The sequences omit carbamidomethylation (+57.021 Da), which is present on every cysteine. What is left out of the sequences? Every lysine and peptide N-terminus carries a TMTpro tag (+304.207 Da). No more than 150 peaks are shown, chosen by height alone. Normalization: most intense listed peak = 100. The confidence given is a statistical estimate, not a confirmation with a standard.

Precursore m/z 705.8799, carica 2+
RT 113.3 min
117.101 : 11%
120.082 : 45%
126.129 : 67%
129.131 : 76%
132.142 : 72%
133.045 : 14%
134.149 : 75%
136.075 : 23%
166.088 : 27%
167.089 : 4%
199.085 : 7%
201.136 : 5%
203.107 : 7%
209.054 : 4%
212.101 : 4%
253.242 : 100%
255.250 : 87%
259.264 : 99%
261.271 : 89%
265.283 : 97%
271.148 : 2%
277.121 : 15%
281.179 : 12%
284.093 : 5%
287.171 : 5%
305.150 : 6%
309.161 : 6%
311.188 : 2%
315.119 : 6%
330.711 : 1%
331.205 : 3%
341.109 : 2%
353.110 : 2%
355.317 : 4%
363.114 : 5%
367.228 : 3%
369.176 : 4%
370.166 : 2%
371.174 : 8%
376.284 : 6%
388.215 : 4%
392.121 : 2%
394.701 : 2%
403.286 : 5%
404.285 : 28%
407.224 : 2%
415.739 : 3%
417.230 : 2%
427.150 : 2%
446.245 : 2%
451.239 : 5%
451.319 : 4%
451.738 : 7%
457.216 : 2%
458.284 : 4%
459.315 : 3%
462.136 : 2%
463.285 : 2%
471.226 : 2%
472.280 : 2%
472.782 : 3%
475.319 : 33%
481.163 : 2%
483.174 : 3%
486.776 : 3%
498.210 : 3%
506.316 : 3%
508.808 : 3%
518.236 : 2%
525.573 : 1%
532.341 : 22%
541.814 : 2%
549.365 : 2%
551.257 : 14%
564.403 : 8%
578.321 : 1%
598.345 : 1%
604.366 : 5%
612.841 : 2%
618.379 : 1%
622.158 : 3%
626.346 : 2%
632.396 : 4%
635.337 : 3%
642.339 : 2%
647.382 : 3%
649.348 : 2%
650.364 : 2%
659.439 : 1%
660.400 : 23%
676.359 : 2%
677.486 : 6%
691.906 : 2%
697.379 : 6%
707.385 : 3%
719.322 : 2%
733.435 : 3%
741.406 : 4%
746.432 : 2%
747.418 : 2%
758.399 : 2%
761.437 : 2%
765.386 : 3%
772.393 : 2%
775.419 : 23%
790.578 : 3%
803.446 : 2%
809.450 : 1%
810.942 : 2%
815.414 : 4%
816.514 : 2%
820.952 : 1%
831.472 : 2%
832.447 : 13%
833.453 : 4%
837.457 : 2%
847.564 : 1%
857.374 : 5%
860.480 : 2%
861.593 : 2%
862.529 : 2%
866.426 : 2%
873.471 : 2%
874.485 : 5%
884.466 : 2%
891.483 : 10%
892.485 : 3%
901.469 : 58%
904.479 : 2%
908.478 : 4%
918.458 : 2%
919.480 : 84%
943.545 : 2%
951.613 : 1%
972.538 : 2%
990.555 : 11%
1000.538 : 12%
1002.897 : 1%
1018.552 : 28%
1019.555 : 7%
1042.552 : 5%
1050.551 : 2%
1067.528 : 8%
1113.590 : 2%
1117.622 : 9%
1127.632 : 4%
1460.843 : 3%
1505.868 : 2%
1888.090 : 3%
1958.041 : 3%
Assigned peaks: 166.088: y1 | 404.285: b1 | 475.319: b2 | 532.341: b3 | 660.400: b4 | 775.419: b5 | 832.447: b6 | 919.480: b7 | 1018.552: b8 | 1117.622: b9 | 277.121: y2-NH3 | 758.399: b5-NH3 | 815.414: b6-NH3 | 901.469: b7-H2O | 1000.538: b8-H2O | 376.284: a1 | 891.483: a7 | 990.555: a8 | 697.379: parent-NH3²⁺ | 120.082: immonium F | 126.129: reporter | 129.131: reporter | 132.142: reporter | 134.149: reporter | 833.453: b6 M+1 | 892.485: a7 M+1 | 1019.555: b8 M+1
Assignment: VAGQDGSVVQF
Conf.: secure
Chemical formula: C56[13C]7H100N14[15N]2O20
Precursor mass error: -1.6 ppm
Explained intensity: 46%
Backbone bonds with an ion: 10 of 10
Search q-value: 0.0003
Observed mass: 1409.745 Da
Peptide ends: one end was not made by the enzyme

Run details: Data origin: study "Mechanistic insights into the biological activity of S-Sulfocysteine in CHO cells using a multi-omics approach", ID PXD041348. Organism: Cricetulus griseus. Sample details: run type: fraction series; strain: CHO-K1 GS; material: cells; extract: tryptic peptides, high pH reversed-phase fraction; fraction: fraction 2. Proteins were subjected to digestion with trypsin. Acquisition was done on timsTOF Pro.